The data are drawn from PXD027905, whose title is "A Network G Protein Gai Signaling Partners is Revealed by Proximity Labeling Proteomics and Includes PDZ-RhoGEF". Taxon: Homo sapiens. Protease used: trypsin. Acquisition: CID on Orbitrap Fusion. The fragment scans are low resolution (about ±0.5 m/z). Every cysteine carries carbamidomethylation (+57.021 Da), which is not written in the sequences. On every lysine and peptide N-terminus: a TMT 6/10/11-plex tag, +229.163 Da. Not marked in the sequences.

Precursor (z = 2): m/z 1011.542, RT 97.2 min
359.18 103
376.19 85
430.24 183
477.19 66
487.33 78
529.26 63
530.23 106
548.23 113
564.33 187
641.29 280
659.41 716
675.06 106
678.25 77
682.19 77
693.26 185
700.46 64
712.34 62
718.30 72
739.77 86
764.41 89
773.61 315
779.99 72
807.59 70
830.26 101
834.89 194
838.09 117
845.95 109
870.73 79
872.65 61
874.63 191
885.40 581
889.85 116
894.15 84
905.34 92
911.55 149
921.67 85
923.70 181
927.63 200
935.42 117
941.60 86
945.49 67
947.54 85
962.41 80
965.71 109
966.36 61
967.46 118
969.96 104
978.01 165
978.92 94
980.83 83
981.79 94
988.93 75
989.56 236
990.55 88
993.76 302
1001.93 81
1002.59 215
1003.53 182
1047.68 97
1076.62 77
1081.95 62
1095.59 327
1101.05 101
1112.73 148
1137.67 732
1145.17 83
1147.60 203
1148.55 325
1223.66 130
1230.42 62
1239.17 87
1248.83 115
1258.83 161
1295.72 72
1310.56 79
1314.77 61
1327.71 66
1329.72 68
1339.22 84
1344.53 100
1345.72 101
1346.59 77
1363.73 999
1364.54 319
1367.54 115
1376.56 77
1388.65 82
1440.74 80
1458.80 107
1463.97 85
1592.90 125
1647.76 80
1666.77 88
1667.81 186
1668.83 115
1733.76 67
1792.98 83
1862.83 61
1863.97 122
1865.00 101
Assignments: 359.18 = b1 | 376.19 = y1 | 430.24 = b2 | 477.19 = y2 | 564.33 = y3 | 641.29 = b4-H2O | 659.41 = b4 | 693.26 = y4 | 764.41 = y5 | 885.40 = b6 | 927.63 = y6 | 1002.59 = parent-H2O 2+ | 1095.59 = b8 | 1137.67 = y8 | 1329.72 = b10 | 1345.72 = y10-H2O | 1346.59 = y10-H2O isotope | 1363.73 = y10 | 1364.54 = y10 isotope | 1440.74 = b11-H2O | 1458.80 = b11 | 1592.90 = y12
Suggested sequence: EATQPEPIYAESTK
Match probability: 99%
Other contenders: -
PTMs: only the fixed ones
Calculated monoisotopic mass: 2021.0723 Da
Share of listed intensity explained: 41%
Backbone bonds with an ion: 10 of 13
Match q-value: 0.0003
Protein match: Inactive tyrosine-protein kinase PRAG1 (PRAG1, Q86YV5)
Order taken from the database: T3-Q4, P5-E6, P7-I8